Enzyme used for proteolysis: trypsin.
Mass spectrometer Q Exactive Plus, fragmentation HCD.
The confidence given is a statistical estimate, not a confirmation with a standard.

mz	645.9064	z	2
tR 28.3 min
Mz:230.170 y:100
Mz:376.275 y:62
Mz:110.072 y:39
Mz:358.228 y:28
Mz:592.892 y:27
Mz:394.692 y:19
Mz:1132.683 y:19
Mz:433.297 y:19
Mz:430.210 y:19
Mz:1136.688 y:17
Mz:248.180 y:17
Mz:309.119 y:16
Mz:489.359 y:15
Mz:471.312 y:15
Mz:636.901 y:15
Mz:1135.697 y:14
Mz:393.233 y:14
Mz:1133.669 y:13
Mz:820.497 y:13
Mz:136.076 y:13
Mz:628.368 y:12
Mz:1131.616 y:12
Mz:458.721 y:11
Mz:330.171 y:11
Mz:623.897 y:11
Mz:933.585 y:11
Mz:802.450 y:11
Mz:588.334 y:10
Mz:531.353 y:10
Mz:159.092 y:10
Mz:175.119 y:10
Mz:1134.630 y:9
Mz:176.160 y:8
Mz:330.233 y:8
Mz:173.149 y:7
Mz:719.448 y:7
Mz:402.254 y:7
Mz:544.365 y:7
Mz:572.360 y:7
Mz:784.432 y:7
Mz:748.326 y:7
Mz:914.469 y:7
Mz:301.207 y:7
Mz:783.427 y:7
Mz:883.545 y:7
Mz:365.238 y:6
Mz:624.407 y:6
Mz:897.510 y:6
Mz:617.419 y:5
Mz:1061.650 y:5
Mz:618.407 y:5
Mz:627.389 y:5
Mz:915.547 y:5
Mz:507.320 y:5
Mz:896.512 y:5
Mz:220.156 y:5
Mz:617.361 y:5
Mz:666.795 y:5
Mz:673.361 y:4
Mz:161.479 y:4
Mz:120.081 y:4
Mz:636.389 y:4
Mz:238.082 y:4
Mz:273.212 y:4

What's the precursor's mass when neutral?
Using (m/z − 1.00728) × 2, the mass is 1289.798 Da.

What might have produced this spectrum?
(tmt)-QLTTEIK(tmt)
Assignment confidence: firm

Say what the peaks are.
{"y1": 376.275, "y2": 489.359, "y3": 618.407, "y4": 719.448, "y5": 820.497, "y6": 933.585, "b1": 358.228, "b2": 471.312, "b3": 572.360, "b5": 802.450, "b5-H2O": 784.432, "a1": 330.233, "a3": 544.365, "parent-H2O++": 636.901, "tag ion": 230.170}

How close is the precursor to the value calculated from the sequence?
Theoretical m/z 645.9053; mass error +1.7 ppm.

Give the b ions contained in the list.
b1, b2, b3 and b5.

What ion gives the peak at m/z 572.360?
m/z 572.360 is due to b3, that is, the first 3 residues (QLT), charge 1+.